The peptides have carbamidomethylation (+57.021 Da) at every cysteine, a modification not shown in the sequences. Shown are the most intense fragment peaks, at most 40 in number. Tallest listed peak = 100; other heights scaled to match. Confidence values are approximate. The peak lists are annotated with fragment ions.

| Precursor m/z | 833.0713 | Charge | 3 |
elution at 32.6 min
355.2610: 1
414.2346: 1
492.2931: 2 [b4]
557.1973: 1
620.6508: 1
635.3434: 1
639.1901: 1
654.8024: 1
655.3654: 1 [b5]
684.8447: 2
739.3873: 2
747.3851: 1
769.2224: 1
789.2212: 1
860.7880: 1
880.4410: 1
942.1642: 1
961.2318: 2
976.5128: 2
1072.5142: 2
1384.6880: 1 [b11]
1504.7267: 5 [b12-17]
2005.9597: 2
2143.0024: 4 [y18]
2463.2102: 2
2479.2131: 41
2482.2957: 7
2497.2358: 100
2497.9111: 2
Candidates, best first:
1. QLLHYEEDKIDHPSGSVCLEK | low, 60%
Neutral mass: 2496.192 Da

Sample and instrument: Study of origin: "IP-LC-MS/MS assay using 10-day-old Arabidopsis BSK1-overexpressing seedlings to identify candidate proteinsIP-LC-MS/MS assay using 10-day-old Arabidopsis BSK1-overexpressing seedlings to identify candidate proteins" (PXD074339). Taxonomy: Arabidopsis thaliana. Sample conditions: material: seedlings; time: 10 days; extract: anti-GFP immunoprecipitation. enzyme=trypsin. The instrument in this experiment was timsTOF Pro; ions were fragmented by CID.